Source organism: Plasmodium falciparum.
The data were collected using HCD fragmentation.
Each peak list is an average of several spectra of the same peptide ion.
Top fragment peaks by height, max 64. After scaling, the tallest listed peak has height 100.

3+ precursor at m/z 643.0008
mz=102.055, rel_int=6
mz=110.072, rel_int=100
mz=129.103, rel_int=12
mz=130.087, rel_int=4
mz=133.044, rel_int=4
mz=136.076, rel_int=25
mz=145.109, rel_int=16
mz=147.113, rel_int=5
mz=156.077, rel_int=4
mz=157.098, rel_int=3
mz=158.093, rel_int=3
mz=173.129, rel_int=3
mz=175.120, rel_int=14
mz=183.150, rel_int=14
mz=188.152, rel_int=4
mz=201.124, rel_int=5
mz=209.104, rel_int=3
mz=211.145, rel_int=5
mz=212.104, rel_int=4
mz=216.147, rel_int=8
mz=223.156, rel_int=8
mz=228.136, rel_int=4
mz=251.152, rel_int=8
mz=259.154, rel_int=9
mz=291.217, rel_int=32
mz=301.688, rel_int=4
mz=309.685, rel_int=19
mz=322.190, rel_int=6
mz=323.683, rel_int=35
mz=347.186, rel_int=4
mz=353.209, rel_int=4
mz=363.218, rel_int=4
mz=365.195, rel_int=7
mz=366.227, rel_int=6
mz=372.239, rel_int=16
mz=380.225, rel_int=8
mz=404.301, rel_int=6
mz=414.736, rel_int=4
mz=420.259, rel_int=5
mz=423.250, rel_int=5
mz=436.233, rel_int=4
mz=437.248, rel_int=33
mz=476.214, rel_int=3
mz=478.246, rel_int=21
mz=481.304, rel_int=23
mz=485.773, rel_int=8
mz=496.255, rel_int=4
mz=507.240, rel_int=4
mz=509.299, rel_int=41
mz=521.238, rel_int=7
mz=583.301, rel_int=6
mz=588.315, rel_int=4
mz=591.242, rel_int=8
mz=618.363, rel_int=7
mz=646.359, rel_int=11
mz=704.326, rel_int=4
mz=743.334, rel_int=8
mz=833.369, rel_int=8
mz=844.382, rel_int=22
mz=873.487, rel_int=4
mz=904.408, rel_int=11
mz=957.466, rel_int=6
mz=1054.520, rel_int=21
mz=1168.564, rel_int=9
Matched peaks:
175.120	y1 +R
322.190	y2 +F
436.233	y3 +N
583.301	y4 +F
743.334	y5 +C(cam)
844.382	y6 +T
957.466	y7 +L
1054.520	y8 +P
1168.564	y9 +N
259.154	b1 +(itraq4)-N
372.239	b2 +L
509.299	b3 +H
646.359	b4 +H
323.683	b4 2+
380.225	b5 2+ +L
873.487	b6 +N
437.248	b6 2+
485.773	b7 2+ +P
158.093	y1-NH3
481.304	a3
618.363	a4
183.150	internal-PL-CO
211.145	internal-PL
212.104	internal-NP
223.156	internal-LH-CO
228.136	internal-LN
251.152	internal-LH
365.195	internal-HLN
110.072	immonium H
133.044	immonium C(cam)
145.109	whole tag
Leading candidate: (itraq4)-NLHHLNPLTC(cam)FNFR
How sure: very strong, 99%
Formula: C84[13C]3H131N26[15N]O21S | Calculated mass: 1925.9805 Da | Intensity explained: 65% | Bonds covered: 13 of 13 | Stretches of unproven order: none